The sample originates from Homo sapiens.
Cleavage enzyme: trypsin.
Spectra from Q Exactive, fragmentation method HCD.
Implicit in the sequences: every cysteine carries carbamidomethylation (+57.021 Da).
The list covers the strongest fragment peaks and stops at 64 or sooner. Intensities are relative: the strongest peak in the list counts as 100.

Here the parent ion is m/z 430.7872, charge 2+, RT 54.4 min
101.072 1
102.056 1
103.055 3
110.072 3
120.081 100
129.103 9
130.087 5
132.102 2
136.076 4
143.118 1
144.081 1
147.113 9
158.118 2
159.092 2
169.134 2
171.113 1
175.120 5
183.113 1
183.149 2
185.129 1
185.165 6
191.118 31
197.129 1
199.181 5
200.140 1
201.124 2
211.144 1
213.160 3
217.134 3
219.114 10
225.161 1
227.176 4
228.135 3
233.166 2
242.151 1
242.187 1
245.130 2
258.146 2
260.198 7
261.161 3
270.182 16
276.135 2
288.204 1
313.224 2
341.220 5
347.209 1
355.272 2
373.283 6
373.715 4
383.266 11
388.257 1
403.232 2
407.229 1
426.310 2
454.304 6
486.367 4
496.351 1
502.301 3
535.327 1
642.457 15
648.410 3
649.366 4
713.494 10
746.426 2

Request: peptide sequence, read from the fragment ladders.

Taking the precursor at m/z 430.7872 with its charge of 2+, we get a neutral mass of 859.560 Da.

y ions in order from the C-terminus, measured from water plus a proton (19.018):
y1 147.113: +128.095 = K
y2 260.198: +113.085 = L/I
y3 373.283: +113.085 = L/I
y4 486.367: +113.084 = L/I
y? 642.457: +156.090 = possibly R, or G + V (order not shown)
y? 713.494: +71.037 = A
The gap from the last y ion to the whole peptide (MH+) is 147.07, which corresponds to F

b series read N-terminus first; origin at a proton (1.007):
b2 219.114: +218.107 = possibly A + F (order not shown)
b3 276.135: +57.021 = G

The complement of y 486.367 lies 99.07 from b 276.135: V

The matched peptide reads FAGVILIK and has a calculated mass of 859.553 Da. Telling L from I takes more than these masses.

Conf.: firm
Explained peaks: 120.081 is imm F, 129.103 is y1-H2O, 130.087 is y1-NH3, 147.113 is y1, 185.165 is internal VI-CO, 191.118 is a2, 199.181 is internal IL-CO, 213.160 is internal VI, 219.114 is b2, 227.176 is internal IL, 228.135 is internal AGV, 242.187 is y2-H2O, 260.198 is y2, 270.182 is internal GVI, 276.135 is b3, 341.220 is internal AGVI, 355.272 is y3-H2O, 373.283 is y3, 383.266 is internal GVIL, 486.367 is y4, 642.457 is y6, 713.494 is y7